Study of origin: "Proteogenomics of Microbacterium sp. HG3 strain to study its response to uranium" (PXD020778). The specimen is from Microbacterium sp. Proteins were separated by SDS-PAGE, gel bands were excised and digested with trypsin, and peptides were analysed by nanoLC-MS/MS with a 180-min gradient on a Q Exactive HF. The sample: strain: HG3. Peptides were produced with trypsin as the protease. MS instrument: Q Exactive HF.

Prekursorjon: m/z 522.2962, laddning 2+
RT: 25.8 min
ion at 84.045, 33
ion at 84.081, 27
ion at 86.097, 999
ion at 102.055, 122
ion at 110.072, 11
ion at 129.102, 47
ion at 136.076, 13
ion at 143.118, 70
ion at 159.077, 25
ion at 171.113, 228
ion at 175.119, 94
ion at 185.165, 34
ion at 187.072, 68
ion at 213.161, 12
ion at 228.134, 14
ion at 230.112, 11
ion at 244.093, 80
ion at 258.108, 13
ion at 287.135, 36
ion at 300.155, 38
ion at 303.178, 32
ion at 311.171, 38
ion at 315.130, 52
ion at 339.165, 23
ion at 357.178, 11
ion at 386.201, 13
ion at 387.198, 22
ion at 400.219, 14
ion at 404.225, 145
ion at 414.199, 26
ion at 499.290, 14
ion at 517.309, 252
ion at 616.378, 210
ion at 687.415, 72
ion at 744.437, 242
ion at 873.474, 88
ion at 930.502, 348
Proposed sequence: IGEGAVITQR
Posterior probability: 99%
Modified residues: none; Theoretical neutral mass: 1042.5771 Da; Bond coverage: 9 of 9; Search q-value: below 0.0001; Neutral mass: 1042.578 Da; Order taken from the database: none
Marked peaks: y1+ 175.119, y2+ 303.178, y3+ 404.225, y4+ 517.309, y5+ 616.378, y6+ 687.415, y7+ 744.437, y8+ 873.474, y9+ 930.502, b2+ 171.113, b3+ 300.155, b4+ 357.178, y3-NH3+ 387.198, b4-H2O+ 339.165, a2+ 143.118, internal GE-CO 159.077, internal VI-CO 185.165, internal GE 187.072, internal VI 213.161, internal GAV 228.134, internal TQ 230.112, internal GEG 244.093, internal EGA 258.108, internal GEGA 315.130, E-H2O immonium 84.045, L/I immonium 86.097, E immonium 102.055